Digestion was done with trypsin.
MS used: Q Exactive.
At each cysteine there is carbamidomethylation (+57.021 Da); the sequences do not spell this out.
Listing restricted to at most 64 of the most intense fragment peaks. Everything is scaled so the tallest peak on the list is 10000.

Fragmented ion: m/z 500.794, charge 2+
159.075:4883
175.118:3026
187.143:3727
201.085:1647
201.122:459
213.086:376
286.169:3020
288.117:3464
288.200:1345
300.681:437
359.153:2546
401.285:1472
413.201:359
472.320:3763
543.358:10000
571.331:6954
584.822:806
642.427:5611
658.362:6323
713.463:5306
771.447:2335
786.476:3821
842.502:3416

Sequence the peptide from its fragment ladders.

Precursor m/z = 500.794, charge = 2+, neutral mass = 999.573 Da.

In the y series, reading runs from the C-terminus and begins at water plus a proton (19.018):
y1 175.118: +156.100 = R
y2 288.200: +113.082 = L/I
y3 401.285: +113.085 = L/I
y4 472.320: +71.035 = A
y5 543.358: +71.038 = A
y6 642.427: +99.069 = V
y7 713.463: +71.036 = A
y8 842.502: +129.039 = E
How far from the last y ion to MH+? 158.08 = possibly A + S, or G + T

The b ladder begins at 1.007 (a proton) and is read from the N-terminus:
b2 159.075: +158.068 = possibly A + S, or G + T
b3 288.117: +129.042 = E
b4 359.153: +71.036 = A

Together the steps give [gap 158.068]EAVAALLR, with each open stretch written as its mass. Read L as L or I.

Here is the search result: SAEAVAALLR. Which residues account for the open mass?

Gap 158.068 -> SA (158.069)
Its calculated mass is 999.571 Da, and the precursor gives 999.573.

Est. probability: 99%
Assigned peaks: y1 at 175.118, y2 at 288.200, y3 at 401.285, y4 at 472.320, y5 at 543.358, y6 at 642.427, y7 at 713.463, y8 at 842.502, b2 at 159.075, b3 at 288.117, b4 at 359.153, internal AE at 201.085